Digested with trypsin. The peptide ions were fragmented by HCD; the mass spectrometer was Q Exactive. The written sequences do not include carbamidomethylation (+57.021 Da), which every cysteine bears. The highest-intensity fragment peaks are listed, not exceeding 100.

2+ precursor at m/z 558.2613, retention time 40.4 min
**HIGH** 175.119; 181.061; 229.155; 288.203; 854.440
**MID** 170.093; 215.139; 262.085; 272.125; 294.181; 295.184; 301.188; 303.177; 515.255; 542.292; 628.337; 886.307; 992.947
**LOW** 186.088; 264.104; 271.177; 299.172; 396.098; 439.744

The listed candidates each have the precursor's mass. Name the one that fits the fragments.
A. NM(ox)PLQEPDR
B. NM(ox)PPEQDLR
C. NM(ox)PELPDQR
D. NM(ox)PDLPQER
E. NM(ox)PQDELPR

C, peptide NM(ox)PELPDQR. How many b and y ions match? 3 for A, 4 for B, 6 for C, 3 for D and 3 for E.

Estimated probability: 0.99
Peak annotations: 175.119 y1 | 303.177 y2 | 515.255 y4 | 628.337 y5 | 854.440 y7 | 262.085 b2